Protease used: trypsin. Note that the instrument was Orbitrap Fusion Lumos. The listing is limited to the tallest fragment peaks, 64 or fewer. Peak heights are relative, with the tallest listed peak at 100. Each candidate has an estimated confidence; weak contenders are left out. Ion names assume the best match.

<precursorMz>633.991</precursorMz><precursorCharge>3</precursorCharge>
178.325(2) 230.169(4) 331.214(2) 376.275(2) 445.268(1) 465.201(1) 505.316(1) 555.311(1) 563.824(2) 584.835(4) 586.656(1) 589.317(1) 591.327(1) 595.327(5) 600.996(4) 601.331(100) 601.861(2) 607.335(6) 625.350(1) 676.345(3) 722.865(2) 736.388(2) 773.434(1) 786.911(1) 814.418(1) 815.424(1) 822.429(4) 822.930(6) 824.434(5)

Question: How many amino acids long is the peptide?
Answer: 13 residues long.

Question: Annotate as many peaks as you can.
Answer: 230.169 = cleaved tag, 331.214 = b1, 376.275 = y1, 445.268 = y5(2+), 505.316 = y2, 563.824 = y8-H3PO4(2+), 589.317 = b4, 601.331 = precursor-H3PO4(3+), 607.335 = y9-H3PO4(2+), 676.345 = b5, 736.388 = y12-H3PO4(2+), 773.434 = y4-NH3

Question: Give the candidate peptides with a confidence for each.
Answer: (tmt)-TGNSSPAS(ph)VEREK(tmt) (98%)

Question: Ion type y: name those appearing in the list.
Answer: y1, y2 and y5.

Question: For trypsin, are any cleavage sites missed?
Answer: The peptide has 1, after R11.

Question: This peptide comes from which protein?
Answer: Transport and Golgi organization protein 1 homolog (Mia3, Q8BI84), residues 250 to 262.